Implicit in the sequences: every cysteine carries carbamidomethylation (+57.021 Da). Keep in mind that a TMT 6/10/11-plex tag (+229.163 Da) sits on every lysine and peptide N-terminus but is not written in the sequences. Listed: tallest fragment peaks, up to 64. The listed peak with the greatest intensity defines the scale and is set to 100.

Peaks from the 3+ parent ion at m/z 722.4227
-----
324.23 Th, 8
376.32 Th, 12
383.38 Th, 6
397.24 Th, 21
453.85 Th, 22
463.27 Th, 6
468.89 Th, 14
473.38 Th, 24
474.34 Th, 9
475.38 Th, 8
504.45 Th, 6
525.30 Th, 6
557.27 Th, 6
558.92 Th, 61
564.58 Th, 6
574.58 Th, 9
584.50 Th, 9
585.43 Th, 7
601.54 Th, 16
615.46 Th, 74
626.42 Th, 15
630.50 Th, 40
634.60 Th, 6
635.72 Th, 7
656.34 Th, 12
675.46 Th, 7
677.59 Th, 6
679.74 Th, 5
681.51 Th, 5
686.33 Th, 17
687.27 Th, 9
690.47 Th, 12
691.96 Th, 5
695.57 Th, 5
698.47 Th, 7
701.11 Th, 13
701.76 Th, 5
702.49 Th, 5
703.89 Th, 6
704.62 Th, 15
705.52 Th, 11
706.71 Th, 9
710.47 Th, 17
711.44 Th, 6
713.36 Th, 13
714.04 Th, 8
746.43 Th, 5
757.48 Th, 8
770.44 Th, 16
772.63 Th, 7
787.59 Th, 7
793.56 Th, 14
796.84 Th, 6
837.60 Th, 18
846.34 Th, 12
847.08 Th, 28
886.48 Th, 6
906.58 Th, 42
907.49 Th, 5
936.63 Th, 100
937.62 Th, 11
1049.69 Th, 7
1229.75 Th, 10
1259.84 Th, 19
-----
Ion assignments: 376.32 [y_1 +K] | 626.42 [y_3 +SY] | 936.63 [y_6 +PNV] | 468.89 [y_6 2+] | 1049.69 [y_7 +L] | 1259.84 [y_9 +PL] | 630.50 [y_9 2+] | 656.34 [b_5] | 793.56 [b_6 +H] | 397.24 [b_6 2+] | 906.58 [b_7 +L] | 453.85 [b_7 2+] | 558.92 [b_9 2+ +PL] | 1229.75 [b_10 +L] | 615.46 [b_10 2+] | 770.44 [b_13 2+ +PNV] | 907.49 [b_7 isotope] | 937.62 [y_6 isotope]
Putative IDs:
1. PSNAGHLPLLPNVSYK, very likely, 90%
Modified residues: only the fixed ones; Chemical formula: C94[13C]8H163N23[15N]2O26; Precursor mass error: +2.4 ppm; Matched intensity: 54%; Species: Homo sapiens

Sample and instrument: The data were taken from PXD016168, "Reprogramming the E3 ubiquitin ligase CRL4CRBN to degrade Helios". Sample from Homo sapiens. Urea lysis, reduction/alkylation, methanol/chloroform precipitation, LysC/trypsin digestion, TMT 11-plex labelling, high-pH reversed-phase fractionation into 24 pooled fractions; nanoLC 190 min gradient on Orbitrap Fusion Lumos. Sample details: run type: fraction series; strain: Jurkat; material: cells; health: T-cell acute lymphoblastic leukemia cell line; time: 4 hours; tmt channels: vehicle (DMSO) x3, ALV1 1 µM, ALV2 1 µM; fraction: 19. The sample was digested using trypsin. Fragment spectra were generated by CID and measured on Orbitrap Fusion Lumos. Fragments were measured at unit resolution, so match them within 0.5 m/z.